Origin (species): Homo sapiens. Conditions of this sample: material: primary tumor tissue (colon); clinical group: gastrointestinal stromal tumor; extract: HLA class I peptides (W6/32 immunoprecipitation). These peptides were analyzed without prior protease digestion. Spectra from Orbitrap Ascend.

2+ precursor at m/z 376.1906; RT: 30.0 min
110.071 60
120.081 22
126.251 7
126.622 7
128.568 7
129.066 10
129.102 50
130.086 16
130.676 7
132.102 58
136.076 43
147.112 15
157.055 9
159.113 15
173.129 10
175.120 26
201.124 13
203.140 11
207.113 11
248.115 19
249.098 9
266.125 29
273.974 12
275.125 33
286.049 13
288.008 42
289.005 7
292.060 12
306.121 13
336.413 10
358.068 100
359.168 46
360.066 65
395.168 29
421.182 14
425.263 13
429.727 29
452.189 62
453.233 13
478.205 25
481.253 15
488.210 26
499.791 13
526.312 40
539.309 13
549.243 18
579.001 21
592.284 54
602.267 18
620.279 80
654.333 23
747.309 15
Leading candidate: GAHEGPAL
P(correct): 0.80
Not ruled out: QHPGEAL (0.20)
Precursor neutral mass: 750.367 Da
Fragment assignments for the leading candidate:
132.102  y1
203.140  y2
129.066  b2
266.125  b3
395.168  b4
452.189  b5
549.243  b6
275.125  b6^2+
620.279  b7
248.115  b3-18
602.267  b7-18
592.284  a7
421.182  int. HEGP
110.071  Imm-H